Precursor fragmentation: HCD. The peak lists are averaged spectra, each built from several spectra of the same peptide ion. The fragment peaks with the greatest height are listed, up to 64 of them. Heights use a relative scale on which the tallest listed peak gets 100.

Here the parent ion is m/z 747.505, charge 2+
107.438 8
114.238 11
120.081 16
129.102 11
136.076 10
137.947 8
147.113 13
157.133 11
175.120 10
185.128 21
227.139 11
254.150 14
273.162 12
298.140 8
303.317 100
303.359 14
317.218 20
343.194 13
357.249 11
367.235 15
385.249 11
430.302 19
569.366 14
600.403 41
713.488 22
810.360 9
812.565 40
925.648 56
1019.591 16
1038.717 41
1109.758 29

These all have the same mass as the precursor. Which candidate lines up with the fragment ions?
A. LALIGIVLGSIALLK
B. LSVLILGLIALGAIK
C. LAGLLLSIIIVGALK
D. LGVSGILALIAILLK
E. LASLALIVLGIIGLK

E = LASLALIVLGIIGLK.

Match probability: 99%
Interpreted peaks: 925.648 y9+, 1038.717 y10+, 600.403 y6+, 812.565 y8+, 1109.758 y11+, 713.488 y7+, 185.128 b2+, 317.218 y3+, 430.302 y4+, 367.235 b4-H2O+, 569.366 b6+, 254.150 b3-H2O+, 343.194 int. ASLA, 147.113 y1+, 385.249 b4+, 157.133 a2+, 357.249 y7++, 129.102 y1-H2O+